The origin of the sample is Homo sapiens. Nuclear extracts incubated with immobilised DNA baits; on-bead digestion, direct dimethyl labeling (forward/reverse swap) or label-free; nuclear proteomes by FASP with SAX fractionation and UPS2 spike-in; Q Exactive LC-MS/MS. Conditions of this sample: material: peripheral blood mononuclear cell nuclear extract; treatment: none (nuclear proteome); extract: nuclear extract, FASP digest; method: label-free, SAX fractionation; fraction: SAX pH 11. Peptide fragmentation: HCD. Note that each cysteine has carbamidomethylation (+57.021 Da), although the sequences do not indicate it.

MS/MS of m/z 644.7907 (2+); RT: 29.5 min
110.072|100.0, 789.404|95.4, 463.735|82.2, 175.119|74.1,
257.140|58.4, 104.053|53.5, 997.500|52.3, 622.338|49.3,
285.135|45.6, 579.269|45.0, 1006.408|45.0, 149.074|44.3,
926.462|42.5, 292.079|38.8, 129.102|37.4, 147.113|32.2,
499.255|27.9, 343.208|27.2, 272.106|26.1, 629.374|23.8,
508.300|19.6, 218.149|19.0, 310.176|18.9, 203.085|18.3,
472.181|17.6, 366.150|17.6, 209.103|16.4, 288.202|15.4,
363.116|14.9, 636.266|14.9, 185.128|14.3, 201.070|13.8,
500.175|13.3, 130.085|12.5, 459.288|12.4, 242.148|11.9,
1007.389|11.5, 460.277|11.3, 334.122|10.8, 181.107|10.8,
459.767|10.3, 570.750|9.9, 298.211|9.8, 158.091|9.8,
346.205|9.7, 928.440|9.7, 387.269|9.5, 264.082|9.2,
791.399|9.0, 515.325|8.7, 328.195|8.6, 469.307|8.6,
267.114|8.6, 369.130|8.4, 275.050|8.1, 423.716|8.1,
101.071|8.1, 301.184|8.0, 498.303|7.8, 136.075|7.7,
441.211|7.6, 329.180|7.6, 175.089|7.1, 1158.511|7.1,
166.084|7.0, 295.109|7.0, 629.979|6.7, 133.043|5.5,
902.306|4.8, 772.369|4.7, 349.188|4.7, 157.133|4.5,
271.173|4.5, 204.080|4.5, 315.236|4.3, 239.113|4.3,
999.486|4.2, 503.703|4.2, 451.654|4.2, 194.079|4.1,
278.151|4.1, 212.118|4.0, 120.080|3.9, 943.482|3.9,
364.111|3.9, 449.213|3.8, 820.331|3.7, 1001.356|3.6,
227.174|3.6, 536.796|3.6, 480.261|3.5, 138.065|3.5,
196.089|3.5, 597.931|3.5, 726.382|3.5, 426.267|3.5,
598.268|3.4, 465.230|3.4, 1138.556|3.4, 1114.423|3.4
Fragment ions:
mz,ion
110.072,imm. H
789.404,y6
463.735,y7 2+
175.119,y1
104.053,imm. M
997.500,y8
579.269,y9 2+
926.462,y7
292.079,b2
499.255,y8 2+
629.374,y5
472.181,a4
209.103,internal AH
288.202,y2
363.116,b3
500.175,b4
181.107,internal AH-CO
570.750,y9-NH3 2+
158.091,y1-NH3
387.269,y3
264.082,a2
515.325,y4
101.071,imm. Q
498.303,y4-NH3
133.043,imm. C(cam)
902.306,b7
772.369,y6-NH3
271.173,y2-NH3
451.654,b7 2+
Top hit: MCAHCNQVIR
P(correct): 0.99
Chemical formula: C50H85N19O15S3
Error: +2.6 ppm
Bond coverage: 9 of 9
From protein: PDZ and LIM domain protein 5 (PDLIM5, Q96HC4)
Species: Homo sapiens